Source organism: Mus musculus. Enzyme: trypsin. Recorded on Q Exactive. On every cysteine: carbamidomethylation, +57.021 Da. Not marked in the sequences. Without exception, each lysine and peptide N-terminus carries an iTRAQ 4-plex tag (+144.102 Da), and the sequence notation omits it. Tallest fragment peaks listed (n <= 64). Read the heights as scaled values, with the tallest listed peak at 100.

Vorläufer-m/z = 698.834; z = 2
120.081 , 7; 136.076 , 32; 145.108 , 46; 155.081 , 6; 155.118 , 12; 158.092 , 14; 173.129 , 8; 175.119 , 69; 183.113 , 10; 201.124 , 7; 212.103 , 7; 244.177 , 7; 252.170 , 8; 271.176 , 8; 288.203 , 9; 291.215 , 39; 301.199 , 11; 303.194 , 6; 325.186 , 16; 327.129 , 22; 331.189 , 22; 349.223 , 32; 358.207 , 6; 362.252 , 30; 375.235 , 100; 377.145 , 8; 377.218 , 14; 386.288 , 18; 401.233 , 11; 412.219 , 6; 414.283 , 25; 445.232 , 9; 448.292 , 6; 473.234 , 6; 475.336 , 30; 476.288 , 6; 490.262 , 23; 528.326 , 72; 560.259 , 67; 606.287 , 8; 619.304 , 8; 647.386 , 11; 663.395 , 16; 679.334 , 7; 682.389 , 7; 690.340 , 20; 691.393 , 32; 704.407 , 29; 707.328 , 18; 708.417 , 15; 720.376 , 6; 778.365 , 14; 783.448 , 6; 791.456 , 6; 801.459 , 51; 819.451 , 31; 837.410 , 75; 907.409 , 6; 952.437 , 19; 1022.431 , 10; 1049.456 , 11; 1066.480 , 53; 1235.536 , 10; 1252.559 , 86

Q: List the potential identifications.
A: WNDFAEDSLR (confidence 0.99)

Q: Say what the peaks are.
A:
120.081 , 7 Imm-F; 136.076 , 32 unassigned; 145.108 , 46 whole tag; 155.081 , 6 unassigned; 155.118 , 12 unassigned; 158.092 , 14 y1-17; 173.129 , 8 int SL-28; 175.119 , 69 y1; 183.113 , 10 int SL-18; 201.124 , 7 int SL; 212.103 , 7 unassigned; 244.177 , 7 unassigned; 252.170 , 8 unassigned; 271.176 , 8 y2-17; 288.203 , 9 y2; 291.215 , 39 unassigned; 301.199 , 11 unassigned; 303.194 , 6 a1; 325.186 , 16 unassigned; 327.129 , 22 unassigned; 331.189 , 22 b1; 349.223 , 32 unassigned; 358.207 , 6 y3-17; 362.252 , 30 unassigned; 375.235 , 100 y3; 377.145 , 8 int NDF; 377.218 , 14 unassigned; 386.288 , 18 unassigned; 401.233 , 11 unassigned; 412.219 , 6 unassigned; 414.283 , 25 unassigned; 445.232 , 9 b2; 448.292 , 6 unassigned; 473.234 , 6 y4-17; 475.336 , 30 unassigned; 476.288 , 6 unassigned; 490.262 , 23 y4; 528.326 , 72 unassigned; 560.259 , 67 b3; 606.287 , 8 unassigned; 619.304 , 8 y5; 647.386 , 11 unassigned; 663.395 , 16 unassigned; 679.334 , 7 a4; 682.389 , 7 unassigned; 690.340 , 20 y6; 691.393 , 32 unassigned; 704.407 , 29 unassigned; 707.328 , 18 b4; 708.417 , 15 unassigned; 720.376 , 6 unassigned; 778.365 , 14 b5; 783.448 , 6 unassigned; 791.456 , 6 unassigned; 801.459 , 51 unassigned; 819.451 , 31 unassigned; 837.410 , 75 y7; 907.409 , 6 b6; 952.437 , 19 y8; 1022.431 , 10 b7; 1049.456 , 11 y9-17; 1066.480 , 53 y9; 1235.536 , 10 unassigned; 1252.559 , 86 unassigned

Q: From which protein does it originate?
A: Dynamin-like GTPase OPA1, mitochondrial (Opa1, P58281), residues 714 to 723; it is shared, with other genes numbering 1.